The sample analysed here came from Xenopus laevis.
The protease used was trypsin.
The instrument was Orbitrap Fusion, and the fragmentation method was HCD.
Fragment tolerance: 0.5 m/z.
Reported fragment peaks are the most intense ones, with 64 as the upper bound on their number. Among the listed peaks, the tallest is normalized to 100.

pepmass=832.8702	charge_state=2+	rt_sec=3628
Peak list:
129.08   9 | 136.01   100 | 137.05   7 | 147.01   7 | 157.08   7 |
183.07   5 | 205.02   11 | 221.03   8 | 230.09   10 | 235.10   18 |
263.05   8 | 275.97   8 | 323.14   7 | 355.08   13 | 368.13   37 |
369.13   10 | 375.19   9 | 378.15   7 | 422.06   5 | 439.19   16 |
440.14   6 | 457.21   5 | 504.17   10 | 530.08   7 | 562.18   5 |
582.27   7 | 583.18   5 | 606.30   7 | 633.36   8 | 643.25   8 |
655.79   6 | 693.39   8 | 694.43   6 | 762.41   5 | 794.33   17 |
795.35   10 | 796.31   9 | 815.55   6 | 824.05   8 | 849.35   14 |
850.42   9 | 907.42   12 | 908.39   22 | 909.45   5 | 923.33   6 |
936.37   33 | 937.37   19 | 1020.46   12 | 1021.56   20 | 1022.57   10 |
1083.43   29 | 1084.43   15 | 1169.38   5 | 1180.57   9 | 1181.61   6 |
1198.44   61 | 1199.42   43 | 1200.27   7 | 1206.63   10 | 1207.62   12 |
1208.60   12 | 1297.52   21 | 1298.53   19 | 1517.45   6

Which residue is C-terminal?
K = lysine.

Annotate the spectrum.
mz,ion
147.01,y1
275.97,y2
375.19,y3
504.17,y4
633.36,y5
762.41,y6
849.35,y7
936.37,y8
1083.43,y9
1198.44,y10
1297.52,y11
205.02,b2
368.13,b3
582.27,b5
129.08,y1-18
439.19,a4
824.05,precursor-18(2+)
136.01,Imm-Y
369.13,b3+i
850.42,y7+i
937.37,y8+i
1084.43,y9+i
1199.42,y10+i
1298.53,y11+i

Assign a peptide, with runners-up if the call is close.
FGYVDFSSEEEVEK
Reliability: confident

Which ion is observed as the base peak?
It is Imm-Y at m/z 136.01: the immonium ion of tyrosine.

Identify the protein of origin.
Nucleolin (ncl, P20397), residues 275 to 288; it is shared, with other genes numbering 8.

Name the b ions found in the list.
b2, b3 and b5.